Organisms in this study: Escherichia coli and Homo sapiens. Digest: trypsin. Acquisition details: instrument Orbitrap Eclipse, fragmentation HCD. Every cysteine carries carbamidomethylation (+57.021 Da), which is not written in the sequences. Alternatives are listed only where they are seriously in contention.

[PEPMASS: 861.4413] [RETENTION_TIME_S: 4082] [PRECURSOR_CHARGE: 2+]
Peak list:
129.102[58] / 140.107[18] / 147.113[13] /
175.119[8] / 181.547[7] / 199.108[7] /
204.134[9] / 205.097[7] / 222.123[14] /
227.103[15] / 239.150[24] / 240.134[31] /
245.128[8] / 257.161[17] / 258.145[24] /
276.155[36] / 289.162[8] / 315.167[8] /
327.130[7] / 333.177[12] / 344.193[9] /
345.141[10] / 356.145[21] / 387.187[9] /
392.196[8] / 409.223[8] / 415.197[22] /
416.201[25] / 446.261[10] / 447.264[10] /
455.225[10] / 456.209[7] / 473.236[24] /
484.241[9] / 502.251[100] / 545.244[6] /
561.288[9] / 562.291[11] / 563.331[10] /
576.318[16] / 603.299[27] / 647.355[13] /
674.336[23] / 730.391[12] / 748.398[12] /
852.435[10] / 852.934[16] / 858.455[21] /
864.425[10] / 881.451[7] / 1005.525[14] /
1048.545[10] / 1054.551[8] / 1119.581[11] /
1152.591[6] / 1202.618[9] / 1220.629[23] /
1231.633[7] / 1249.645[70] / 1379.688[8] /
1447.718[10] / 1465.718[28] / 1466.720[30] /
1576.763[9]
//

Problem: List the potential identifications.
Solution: KQSEPFFK(+56.03)ATPEEK
Confidence: 90%

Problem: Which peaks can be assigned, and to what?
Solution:
147.11 → y1
276.16 → y2
502.25 → y4
603.30 → y5
674.34 → y6
858.46 → y7
1005.53 → y8
1152.59 → y9
1249.65 → y10
1465.72 → y12
257.16 → b2
344.19 → b3
473.24 → b4
864.43 → b7
1048.55 → b8
1119.58 → b9
1220.63 → b10
129.10 → y1-H2O
258.15 → y2-H2O
387.19 → y3-H2O
484.24 → y4-H2O
1231.63 → y10-H2O
1447.72 → y12-H2O
1576.76 → y13-NH3
239.15 → b2-H2O
240.13 → b2-NH3
455.23 → b4-H2O
456.21 → b4-NH3
1202.62 → b10-H2O
852.44 → prec-H2O++
852.93 → prec-NH3++
199.11 → int. TP
227.10 → int. EP
245.13 → int. PF
327.13 → int. QSE-H2O
345.14 → int. QSE
356.15 → int. PEE
392.20 → int. PFF
576.32 → int. PFFK(+56.03)
647.36 → int. PFFK(+56.03)A
748.40 → int. PFFK(+56.03)AT
1466.72 → y12 isotope

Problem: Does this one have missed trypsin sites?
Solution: The sequence shows 1: after K1.

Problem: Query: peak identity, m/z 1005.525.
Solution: mz=1005.525; ion=y8; description=the last 8 residues (FKATPEEK), charge 1+

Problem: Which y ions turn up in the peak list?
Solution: y1, y2, y4, y5, y6, y7, y8, y9, y10 and y12.

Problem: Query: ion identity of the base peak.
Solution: m/z 502.251 = y4; the last 4 residues (PEEK), charge 1+.